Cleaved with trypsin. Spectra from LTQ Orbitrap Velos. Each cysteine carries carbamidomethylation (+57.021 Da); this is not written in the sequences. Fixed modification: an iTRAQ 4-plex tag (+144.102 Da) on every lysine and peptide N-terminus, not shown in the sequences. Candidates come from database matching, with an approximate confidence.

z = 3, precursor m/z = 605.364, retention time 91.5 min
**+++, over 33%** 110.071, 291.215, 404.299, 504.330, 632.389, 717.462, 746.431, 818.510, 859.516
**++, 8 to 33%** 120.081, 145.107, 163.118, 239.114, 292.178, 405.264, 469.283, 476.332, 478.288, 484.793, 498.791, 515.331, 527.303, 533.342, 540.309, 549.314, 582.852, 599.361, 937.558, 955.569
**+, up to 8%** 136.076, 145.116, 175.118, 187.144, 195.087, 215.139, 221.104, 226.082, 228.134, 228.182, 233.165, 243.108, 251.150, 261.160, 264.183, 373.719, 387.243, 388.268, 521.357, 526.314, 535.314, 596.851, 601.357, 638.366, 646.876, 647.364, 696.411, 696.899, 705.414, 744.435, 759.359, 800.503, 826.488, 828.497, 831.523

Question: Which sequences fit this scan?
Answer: FLVQNIHTLAELK 0.99

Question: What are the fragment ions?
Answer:
110.071	imm(H)
120.081	imm(F)
145.107	whole tag
187.144	internal-TL-CO
215.139	internal-TL
221.104	internal-HT-H2O
228.134	internal-VQ
239.114	internal-HT
243.108	internal-QN
251.150	internal-IH
264.183	a1
291.215	y1
292.178	b1
404.299	y2
405.264	b2
469.283	y7-H2O 2+
476.332	a3
478.288	y7 2+
498.791	b7 2+
504.330	b3
515.331	y3-H2O
526.314	y8-NH3 2+
533.342	y3
540.309	b8-H2O 2+
549.314	b8 2+
582.852	y9-H2O 2+
596.851	b9-H2O 2+
599.361	precursor-H2O 3+
632.389	b4
646.876	y10-H2O 2+
647.364	y10-NH3 2+
696.411	y11-H2O 2+
705.414	y11 2+
717.462	y5
746.431	b5
800.503	y6-H2O
818.510	y6
831.523	a6
859.516	b6
937.558	y7-H2O
955.569	y7

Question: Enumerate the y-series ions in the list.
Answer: y1, y2, y3, y5, y6, y7 and y11.